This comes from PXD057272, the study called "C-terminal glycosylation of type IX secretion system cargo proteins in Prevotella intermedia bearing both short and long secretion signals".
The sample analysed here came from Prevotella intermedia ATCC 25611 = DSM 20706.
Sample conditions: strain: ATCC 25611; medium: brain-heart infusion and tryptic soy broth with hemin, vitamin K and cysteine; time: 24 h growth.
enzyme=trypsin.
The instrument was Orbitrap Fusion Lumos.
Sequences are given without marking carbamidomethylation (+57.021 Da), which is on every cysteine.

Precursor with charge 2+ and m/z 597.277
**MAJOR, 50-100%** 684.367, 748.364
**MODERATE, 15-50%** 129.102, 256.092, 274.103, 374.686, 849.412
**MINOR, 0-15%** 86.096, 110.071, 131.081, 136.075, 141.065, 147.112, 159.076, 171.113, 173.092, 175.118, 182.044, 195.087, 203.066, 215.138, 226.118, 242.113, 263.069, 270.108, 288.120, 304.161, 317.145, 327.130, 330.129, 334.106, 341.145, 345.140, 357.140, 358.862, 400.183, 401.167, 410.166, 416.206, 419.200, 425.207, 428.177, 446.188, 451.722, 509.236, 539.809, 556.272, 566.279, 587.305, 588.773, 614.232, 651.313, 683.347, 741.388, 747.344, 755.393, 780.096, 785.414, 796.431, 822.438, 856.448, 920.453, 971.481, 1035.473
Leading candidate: ASDATPTM(ox)VER (99%)
PTMs: oxidation on M8; Chemical formula: C47H80N14O20S; Calculated mass: 1192.5394 Da; Bonds covered: 7 of 10; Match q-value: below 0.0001; Observed mass: 1192.539 Da
What each peak is: a2 131.081 | b2-H2O 141.065 | b2 159.076 | internal AT 173.092 | y1 175.118 | internal SD 203.066 | b3-H2O 256.092 | internal DAT-H2O 270.108 | b3 274.103 | internal DAT 288.120 | y2 304.161 | a4 317.145 | b4-H2O 327.130 | b4 345.140 | y6++ 374.686 | y7-H2O++ 416.206 | y7++ 425.207 | b5-H2O 428.177 | b5 446.188 | y8-H2O++ 451.722 | y9-H2O++ 509.236 | y5 651.313 | y6-CH4SO 684.367 | y6 748.364 | y7-CH4SO 785.414 | y7 849.412 | y8-CH4SO 856.448 | y8 920.453 | y9-CH4SO 971.481 | y9 1035.473